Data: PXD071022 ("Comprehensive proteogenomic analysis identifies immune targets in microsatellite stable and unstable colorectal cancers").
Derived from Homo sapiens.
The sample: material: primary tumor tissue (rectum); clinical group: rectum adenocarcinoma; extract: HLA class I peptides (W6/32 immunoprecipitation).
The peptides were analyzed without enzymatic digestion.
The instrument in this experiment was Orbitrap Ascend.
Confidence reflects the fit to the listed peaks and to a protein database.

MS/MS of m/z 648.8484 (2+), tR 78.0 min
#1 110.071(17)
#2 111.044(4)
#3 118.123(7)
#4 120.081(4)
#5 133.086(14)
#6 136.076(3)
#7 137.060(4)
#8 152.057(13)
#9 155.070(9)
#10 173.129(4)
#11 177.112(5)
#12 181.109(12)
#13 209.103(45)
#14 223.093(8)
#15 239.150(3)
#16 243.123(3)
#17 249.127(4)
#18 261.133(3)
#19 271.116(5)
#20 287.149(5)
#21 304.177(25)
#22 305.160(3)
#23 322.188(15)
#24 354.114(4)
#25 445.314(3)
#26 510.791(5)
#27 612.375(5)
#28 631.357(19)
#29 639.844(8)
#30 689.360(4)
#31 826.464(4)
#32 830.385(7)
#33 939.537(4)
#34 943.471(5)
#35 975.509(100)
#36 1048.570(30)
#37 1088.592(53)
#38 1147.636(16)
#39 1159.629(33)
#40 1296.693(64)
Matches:
* HAIPLRSSWVM (0.99)
Mods: none
Chemical formula: C59H93N17O14S
Calculated mass: 1295.6809 Da
Precursor error: +1.1 ppm
Share of listed intensity explained: 73%
Bond coverage: 5 of 10
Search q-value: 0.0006
Assigned peaks: {"110.071": "immonium H", "181.109": "a2", "209.103": "b2", "249.127": "y2", "304.177": "b3-H2O", "322.188": "b3", "639.844": "precursor-H2O++", "975.509": "y8", "1048.570": "b9", "1088.592": "y9", "1147.636": "b10", "1159.629": "y10", "1296.693": "precursor"}